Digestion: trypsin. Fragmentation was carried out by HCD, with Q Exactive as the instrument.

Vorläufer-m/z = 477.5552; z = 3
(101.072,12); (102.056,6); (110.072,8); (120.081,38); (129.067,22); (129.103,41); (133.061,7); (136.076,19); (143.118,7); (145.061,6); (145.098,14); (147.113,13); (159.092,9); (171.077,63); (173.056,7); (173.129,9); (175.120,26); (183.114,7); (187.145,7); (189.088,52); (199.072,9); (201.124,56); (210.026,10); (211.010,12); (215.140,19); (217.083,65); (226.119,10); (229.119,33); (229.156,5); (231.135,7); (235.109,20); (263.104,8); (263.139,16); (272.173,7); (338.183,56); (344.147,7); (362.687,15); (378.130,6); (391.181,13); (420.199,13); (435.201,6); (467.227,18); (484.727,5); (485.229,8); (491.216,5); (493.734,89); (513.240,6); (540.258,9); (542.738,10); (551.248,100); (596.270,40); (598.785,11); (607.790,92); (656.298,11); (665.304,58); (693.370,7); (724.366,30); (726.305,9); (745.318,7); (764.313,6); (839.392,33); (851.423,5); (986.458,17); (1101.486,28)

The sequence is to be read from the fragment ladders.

For precursor m/z 477.5552 and charge 3+: neutral mass 1429.644 Da.

y ladder from the C-terminus, baseline water + proton = 19.018:
y1 175.120: +156.102 = R
y2 338.183: +163.063 = Y
y3 467.227: +129.044 = E
y4 596.270: +129.043 = E
y5 724.366: +128.096 = K
y6 839.392: +115.026 = D
y7 986.458: +147.066 = F
y8 1101.486: +115.028 = D
Final y -> MH+: 329.17 = a gap that this step does not resolve

Sequence with mass gaps: (329.17 Da)DFDKEEYR.

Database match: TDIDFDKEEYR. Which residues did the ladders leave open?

Gap 329.17 -> TDI (329.159)
Peptide mass: 1429.636 Da (calculated).

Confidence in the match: 0.99
Matched peaks: 102.056 [immonium E], 120.081 [immonium F], 136.076 [immonium Y], 175.120 [y1], 189.088 [a2], 199.072 [b2-H2O], 201.124 [internal DI-CO], 217.083 [b2], 229.119 [internal DI], 235.109 [internal DF-CO], 263.104 [internal DF], 338.183 [y2], 344.147 [internal DID], 362.687 [y5 2+], 378.130 [internal DFD], 420.199 [y6 2+], 467.227 [y3], 484.727 [y7-H2O 2+], 491.216 [internal DIDF], 493.734 [y7 2+], 542.738 [y8-NH3 2+], 551.248 [y8 2+], 596.270 [y4], 598.785 [y9-H2O 2+], 607.790 [y9 2+], 656.298 [y10-H2O 2+], 665.304 [y10 2+], 724.366 [y5], 839.392 [y6], 986.458 [y7], 1101.486 [y8]